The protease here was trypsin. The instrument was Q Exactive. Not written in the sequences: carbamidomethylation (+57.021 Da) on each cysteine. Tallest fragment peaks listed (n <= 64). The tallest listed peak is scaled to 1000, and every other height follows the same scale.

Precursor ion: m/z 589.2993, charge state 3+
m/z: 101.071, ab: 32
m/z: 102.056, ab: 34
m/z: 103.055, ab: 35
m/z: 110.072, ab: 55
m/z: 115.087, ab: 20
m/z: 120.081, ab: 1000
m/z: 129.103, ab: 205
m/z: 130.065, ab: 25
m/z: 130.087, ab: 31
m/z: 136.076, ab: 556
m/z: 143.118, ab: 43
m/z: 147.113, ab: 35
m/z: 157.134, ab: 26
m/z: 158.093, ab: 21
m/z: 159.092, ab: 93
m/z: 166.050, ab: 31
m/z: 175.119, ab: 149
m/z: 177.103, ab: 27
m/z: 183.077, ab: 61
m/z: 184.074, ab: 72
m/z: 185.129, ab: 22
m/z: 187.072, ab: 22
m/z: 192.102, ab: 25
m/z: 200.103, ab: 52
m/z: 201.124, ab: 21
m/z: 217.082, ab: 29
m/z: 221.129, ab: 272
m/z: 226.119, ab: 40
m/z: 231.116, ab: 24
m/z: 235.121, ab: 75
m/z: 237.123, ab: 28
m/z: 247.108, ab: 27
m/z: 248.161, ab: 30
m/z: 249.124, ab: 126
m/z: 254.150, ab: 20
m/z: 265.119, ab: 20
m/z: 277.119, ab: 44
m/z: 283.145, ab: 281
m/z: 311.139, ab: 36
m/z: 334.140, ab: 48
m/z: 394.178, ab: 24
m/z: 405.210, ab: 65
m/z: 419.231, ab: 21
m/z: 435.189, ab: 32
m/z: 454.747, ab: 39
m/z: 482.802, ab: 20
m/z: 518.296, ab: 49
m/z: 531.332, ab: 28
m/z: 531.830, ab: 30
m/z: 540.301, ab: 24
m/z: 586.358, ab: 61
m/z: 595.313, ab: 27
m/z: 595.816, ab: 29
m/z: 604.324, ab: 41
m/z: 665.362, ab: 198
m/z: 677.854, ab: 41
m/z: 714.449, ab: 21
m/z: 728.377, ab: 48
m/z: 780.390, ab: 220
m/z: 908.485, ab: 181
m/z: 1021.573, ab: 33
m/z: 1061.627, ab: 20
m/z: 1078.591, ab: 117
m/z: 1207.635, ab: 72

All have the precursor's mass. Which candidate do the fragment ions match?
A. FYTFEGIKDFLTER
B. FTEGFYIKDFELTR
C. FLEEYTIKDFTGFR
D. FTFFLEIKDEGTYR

Answer A: FYTFEGIKDFLTER. Matched b and y ions per candidate: 14 for A, 9 for B, 1 for C and 2 for D.

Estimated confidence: 99%
Fragment matches: 102.056 (E immonium) | 120.081 (F immonium) | 136.076 (Y immonium) | 158.093 (y1-NH3) | 175.119 (y1) | 187.072 (int EG) | 221.129 (int TF-CO) | 237.123 (int YT-CO) | 247.108 (int YT-H2O) | 249.124 (int TF) | 265.119 (int YT) | 277.119 (int FE) | 283.145 (a2) | 311.139 (b2) | 334.140 (int FEG) | 394.178 (b3-H2O) | 405.210 (y3) | 435.189 (int TFEG) | 454.747 (y7 2+) | 518.296 (y4) | 595.313 (y10-H2O 2+) | 595.816 (y10-H2O 2+ isotope) | 604.324 (y10 2+) | 665.362 (y5) | 677.854 (y11 2+) | 728.377 (y12 2+) | 780.390 (y6) | 908.485 (y7) | 1021.573 (y8) | 1078.591 (y9) | 1207.635 (y10)